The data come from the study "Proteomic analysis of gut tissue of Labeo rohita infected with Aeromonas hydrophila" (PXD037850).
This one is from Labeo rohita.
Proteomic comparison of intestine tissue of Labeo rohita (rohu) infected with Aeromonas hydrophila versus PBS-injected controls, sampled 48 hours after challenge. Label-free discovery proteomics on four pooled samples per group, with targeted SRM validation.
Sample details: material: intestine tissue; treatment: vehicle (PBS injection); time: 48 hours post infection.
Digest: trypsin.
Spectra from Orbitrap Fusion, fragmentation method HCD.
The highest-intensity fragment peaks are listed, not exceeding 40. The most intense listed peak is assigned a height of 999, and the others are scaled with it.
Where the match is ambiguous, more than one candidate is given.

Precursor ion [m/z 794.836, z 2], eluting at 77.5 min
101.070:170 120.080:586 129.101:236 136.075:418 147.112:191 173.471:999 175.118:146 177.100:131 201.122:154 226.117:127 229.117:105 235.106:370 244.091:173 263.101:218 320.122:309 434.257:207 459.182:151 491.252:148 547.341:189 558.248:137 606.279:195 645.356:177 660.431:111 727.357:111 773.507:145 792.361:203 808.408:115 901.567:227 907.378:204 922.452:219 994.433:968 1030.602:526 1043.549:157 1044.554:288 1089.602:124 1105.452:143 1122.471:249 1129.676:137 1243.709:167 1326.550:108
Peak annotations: 175.118 y1 +R, 491.252 y5, 606.279 y6 +D, 792.361 y7 +W, 907.378 y8 +D, 1122.471 y10 +QS, 1326.550 y12 +GF, 263.101 b2 +DF, 320.122 b3 +G, 1105.452 y10-NH3, 235.106 a2, 101.070 imm. Q, 120.080 imm. F
Best hit: DFGFQSDWDSTGAR (secure)
PTMs: none | Chemical formula: C69H93N19O25 | Cleavages seen: 8 of 13 | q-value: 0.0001 | Species: Labeo rohita | Precursor neutral mass: 1587.657 Da
Likely also present: TDQNVEQLIITSVK [z=2] - 147.112 y1, 434.257 y4, 459.182 b4, 547.341 y5, 558.248 b5, 773.507 y7, 901.567 y8, 1030.602 y9, 1129.676 y10, 1243.709 y11